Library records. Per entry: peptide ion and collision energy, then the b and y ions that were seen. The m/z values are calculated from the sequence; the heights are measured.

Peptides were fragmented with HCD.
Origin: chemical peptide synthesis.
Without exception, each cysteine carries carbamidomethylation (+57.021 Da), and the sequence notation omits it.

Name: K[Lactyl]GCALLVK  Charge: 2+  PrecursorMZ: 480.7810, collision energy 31
147.113 (100) <y1>
246.181 (42) <y2>
258.145 (20) <b2>
352.212 (1) <y6²⁺>
359.265 (17) <y3>
407.728 (2) <b7²⁺>
418.175 (1) <b3>
472.349 (11) <y4>
489.213 (5) <b4>
543.386 (10) <y5>
760.439 (21) <y7>
814.449 (2) <b7>

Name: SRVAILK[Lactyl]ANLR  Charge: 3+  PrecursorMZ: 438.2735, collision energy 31
175.119 (18) <y1>
201.627 (1) <y3²⁺>
207.627 (2) <b4²⁺>
237.145 (2) <y4²⁺>
244.140 (2) <b2>
264.169 (1) <b5²⁺>
288.203 (6) <y2>
320.711 (1) <b6²⁺>
337.203 (9) <y5²⁺>
343.209 (4) <b3>
393.745 (5) <y6²⁺>
402.246 (25) <y3>
414.246 (29) <b4>
420.769 (2) <b7²⁺>
456.287 (1) <b8²⁺>
473.283 (100) <y4>
513.309 (1) <b9²⁺>
527.330 (57) <b5>
569.851 (1) <b10²⁺>
640.414 (23) <b6>
673.399 (52) <y5>
786.483 (13) <y6>
840.530 (3) <b7>
911.567 (1) <b8>
1025.610 (1) <b9>

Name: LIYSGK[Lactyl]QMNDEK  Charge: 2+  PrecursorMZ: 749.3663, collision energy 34
147.113 (17) <y1>
227.175 (68) <b2>
276.155 (17) <y2>
390.239 (7) <b3>
391.182 (9) <y3>
477.271 (2) <b4>
505.225 (30) <y4>
554.751 (3) <y9²⁺>
636.266 (43) <y5>
764.324 (32) <y6>
964.440 (16) <y7>
1021.462 (65) <y8>
1108.494 (92) <y9>
1271.557 (100) <y10>
1384.641 (4) <y11>

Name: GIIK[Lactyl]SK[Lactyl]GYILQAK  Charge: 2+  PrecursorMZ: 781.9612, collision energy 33
147.113 (50) <y1>
171.113 (26) <b2>
218.150 (41) <y2>
284.197 (21) <b3>
346.208 (29) <y3>
459.293 (49) <y4>
572.377 (16) <y5>
640.366 (12) <y10²⁺>
735.440 (15) <y6>
792.461 (54) <y7>
992.578 (25) <y8>
1079.609 (100) <y9>
1104.630 (9) <b9>
1279.726 (44) <y10>
1392.810 (12) <y11>

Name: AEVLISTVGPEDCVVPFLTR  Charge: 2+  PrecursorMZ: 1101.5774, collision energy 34
175.119 (69) <y1>
201.087 (40) <b2>
300.155 (100) <b3>
413.239 (51) <b4>
526.324 (12) <b5>
633.372 (76) <y5>
991.539 (29) <y8>
1332.662 (33) <y11>
1389.683 (74) <y12>
1676.831 (17) <y15>

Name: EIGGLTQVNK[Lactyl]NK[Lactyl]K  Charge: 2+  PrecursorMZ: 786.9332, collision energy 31
147.113 (87) <y1>
243.134 (23) <b2>
300.155 (35) <b3>
347.229 (16) <y2>
357.177 (33) <b4>
461.272 (41) <y3>
470.261 (18) <b5>
552.306 (32) <y8²⁺>
571.309 (12) <b6>
661.388 (40) <y4>
699.367 (9) <b7>
722.412 (36) <y12²⁺>
775.431 (100) <y5>
874.499 (91) <y6>
1002.558 (64) <y7>
1103.605 (93) <y8>
1273.711 (2) <y10>
1330.733 (19) <y11>

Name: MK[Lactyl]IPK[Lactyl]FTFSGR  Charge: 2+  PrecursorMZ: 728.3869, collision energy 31
175.119 (30) <y1>
232.140 (4) <y2>
319.172 (2) <y3>
332.164 (95) <b2>
445.246 (29) <b6²⁺>
445.248 (29) <b3>
466.241 (4) <y4>
506.267 (25) <y8²⁺>
562.809 (7) <y9²⁺>
567.289 (6) <y5>
714.357 (10) <y6>
914.473 (5) <y7>
990.533 (1) <b7>
1011.526 (100) <y8>
1124.610 (18) <y9>
1224.633 (1) <b9>
1324.726 (1) <y10>

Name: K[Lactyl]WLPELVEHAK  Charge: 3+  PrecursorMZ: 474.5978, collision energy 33
147.113 (16) <y1>
218.150 (18) <y2>
292.164 (8) <y5²⁺>
355.209 (44) <y3>
387.203 (73) <b2>
461.753 (21) <y8²⁺>
484.251 (44) <y4>
500.287 (100) <b3>
583.320 (66) <y5>
597.340 (11) <b4>
696.404 (35) <y6>
726.382 (24) <b5>
825.446 (10) <y7>
839.466 (6) <b6>
922.499 (15) <y8>

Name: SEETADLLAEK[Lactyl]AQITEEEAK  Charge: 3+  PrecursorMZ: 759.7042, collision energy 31
147.113 (100) <y1>
217.082 (64) <b2>
218.150 (70) <y2>
346.124 (18) <b3>
347.193 (26) <y3>
353.666 (12) <y6²⁺>
447.172 (13) <b4>
474.238 (14) <y8²⁺>
476.235 (42) <y4>
605.278 (36) <y5>
609.814 (13) <y10²⁺>
633.236 (19) <b6>
674.336 (15) <y11²⁺>
706.325 (91) <y6>
746.320 (30) <b7>
766.396 (5) <y13²⁺>
819.409 (42) <y7>
859.404 (36) <b8>
930.441 (67) <b9>
947.468 (58) <y8>
1018.505 (63) <y9>
1059.484 (6) <b10>
1095.537 (13) <y19²⁺>
1218.621 (6) <y10>
1330.637 (2) <b12>
1347.664 (6) <y11>

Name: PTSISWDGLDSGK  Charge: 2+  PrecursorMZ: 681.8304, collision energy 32
147.113 (40) <y1>
199.108 (77) <b2>
204.134 (4) <y2>
286.140 (74) <b3>
291.166 (44) <y3>
399.224 (25) <b4>
406.193 (34) <y4>
486.256 (11) <b5>
519.277 (17) <y5>
539.264 (2) <y10²⁺>
576.299 (57) <y6>
633.304 (1) <y12²⁺>
691.326 (34) <y7>
787.362 (8) <b7>
844.384 (2) <b8>
877.405 (24) <y8>
964.437 (100) <y9>
1077.521 (24) <y10>
1164.553 (67) <y11>
1265.601 (26) <y12>

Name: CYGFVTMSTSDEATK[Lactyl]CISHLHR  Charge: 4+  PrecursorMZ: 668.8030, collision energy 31
175.119 (100) <y1>
281.664 (2) <y4²⁺>
312.178 (23) <y2>
325.180 (18) <y5²⁺>
381.123 (20) <b3>
425.262 (37) <y3>
475.242 (5) <y11³⁺>
561.795 (34) <y8²⁺>
649.353 (40) <y5>
682.651 (2) <y17³⁺>
762.437 (15) <y6>
769.873 (3) <y12²⁺>
863.912 (5) <y14²⁺>
1073.007 (10) <y18²⁺>
1124.471 (3) <b19²⁺>
1175.052 (2) <y20²⁺>

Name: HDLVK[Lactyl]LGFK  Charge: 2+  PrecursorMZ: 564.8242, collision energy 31
147.113 (92) <y1>
253.093 (100) <b2>
294.181 (17) <y2>
333.184 (17) <b5²⁺>
351.203 (34) <y3>
366.177 (33) <b3>
389.727 (1) <b6²⁺>
418.237 (6) <b7²⁺>
464.287 (26) <y4>
465.246 (24) <b4>
496.295 (1) <y8²⁺>
664.403 (17) <y5>
665.362 (33) <b5>
763.471 (20) <y6>
778.446 (5) <b6>
835.467 (25) <b7>
876.555 (40) <y7>
982.536 (8) <b8>
991.582 (78) <y8>